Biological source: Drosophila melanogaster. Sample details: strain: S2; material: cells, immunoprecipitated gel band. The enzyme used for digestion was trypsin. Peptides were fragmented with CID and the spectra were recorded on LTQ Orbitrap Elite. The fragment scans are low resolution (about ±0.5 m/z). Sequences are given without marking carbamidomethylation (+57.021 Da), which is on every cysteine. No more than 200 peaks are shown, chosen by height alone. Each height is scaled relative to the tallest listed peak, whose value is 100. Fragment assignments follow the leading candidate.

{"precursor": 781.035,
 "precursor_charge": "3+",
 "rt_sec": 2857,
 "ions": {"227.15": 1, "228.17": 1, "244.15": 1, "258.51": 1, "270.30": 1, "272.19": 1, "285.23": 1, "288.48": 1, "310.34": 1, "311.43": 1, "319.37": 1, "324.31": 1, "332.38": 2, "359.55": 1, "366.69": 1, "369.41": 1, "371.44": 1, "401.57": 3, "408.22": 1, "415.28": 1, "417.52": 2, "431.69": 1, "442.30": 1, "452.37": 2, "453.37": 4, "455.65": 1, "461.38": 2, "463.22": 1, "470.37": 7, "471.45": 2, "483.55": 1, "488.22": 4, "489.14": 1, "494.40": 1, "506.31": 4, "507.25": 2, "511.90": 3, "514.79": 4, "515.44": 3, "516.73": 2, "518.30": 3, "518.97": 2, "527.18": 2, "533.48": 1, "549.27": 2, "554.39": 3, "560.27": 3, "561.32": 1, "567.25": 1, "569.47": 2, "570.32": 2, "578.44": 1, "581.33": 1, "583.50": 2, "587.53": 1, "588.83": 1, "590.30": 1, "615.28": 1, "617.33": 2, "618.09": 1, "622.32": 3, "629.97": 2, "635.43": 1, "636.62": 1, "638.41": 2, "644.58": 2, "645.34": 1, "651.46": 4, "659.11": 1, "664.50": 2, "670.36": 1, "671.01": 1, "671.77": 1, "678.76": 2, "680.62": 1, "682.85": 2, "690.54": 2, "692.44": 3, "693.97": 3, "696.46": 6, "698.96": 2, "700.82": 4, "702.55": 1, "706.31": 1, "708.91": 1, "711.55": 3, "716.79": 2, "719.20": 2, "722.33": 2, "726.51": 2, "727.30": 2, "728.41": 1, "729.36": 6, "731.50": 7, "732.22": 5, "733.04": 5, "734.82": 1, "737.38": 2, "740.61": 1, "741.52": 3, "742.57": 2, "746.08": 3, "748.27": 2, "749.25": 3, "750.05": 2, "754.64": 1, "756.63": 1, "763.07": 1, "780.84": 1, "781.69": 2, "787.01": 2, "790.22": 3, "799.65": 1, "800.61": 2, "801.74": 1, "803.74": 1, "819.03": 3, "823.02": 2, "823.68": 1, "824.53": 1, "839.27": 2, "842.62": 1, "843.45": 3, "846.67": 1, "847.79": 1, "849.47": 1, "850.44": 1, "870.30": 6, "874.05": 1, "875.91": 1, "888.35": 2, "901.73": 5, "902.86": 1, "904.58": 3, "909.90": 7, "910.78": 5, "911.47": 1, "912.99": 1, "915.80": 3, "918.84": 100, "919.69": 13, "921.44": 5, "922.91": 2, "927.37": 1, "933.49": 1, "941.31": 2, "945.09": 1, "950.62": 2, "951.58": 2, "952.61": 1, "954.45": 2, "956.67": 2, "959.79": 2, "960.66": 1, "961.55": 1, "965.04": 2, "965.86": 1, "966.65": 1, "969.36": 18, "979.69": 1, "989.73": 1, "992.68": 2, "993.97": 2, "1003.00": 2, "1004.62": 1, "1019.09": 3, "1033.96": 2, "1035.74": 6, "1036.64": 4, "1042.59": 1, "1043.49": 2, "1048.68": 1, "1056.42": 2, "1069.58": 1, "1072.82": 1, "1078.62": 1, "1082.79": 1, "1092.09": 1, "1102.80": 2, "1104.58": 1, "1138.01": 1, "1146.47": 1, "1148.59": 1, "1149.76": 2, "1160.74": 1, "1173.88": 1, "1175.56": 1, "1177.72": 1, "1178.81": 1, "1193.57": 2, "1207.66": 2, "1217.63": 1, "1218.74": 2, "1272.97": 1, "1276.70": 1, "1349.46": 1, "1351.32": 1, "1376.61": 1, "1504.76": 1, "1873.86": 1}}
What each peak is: 401.57 [y(3)+] | 488.22 [b(5)-H2O+] | 489.14 [b(5)-H2O+ iso1] | 506.31 [b(5)+] | 507.25 [b(5)+ iso1] | 515.44 [y(4)+] | 518.30 [y(8)++] | 644.58 [y(5)+] | 696.46 [y(11)++] | 741.52 [y(6)-NH3+] | 742.57 [y(6)-NH3+ iso1] | 870.30 [y(14)++] | 904.58 [y(7)-NH3+] | 918.84 [y(15)++] | 921.44 [y(7)+] | 950.62 [b(9)+] | 969.36 [y(16)++] | 1035.74 [y(8)+] | 1036.64 [y(8)+ iso1]
Likeliest peptide: SSTETPPSYN(deam)QLNYNENLLR
Reliability: toss-up, 55%
Next best: SSTETPPSYNQLN(deam)YNENLLR [long shot, 25%]; SSTETPPSYNQ(deam)LNYNENLLR [long shot, 20%]
The peaks do not settle the modification site.
Species: Drosophila melanogaster
Measured neutral mass: 2340.083 Da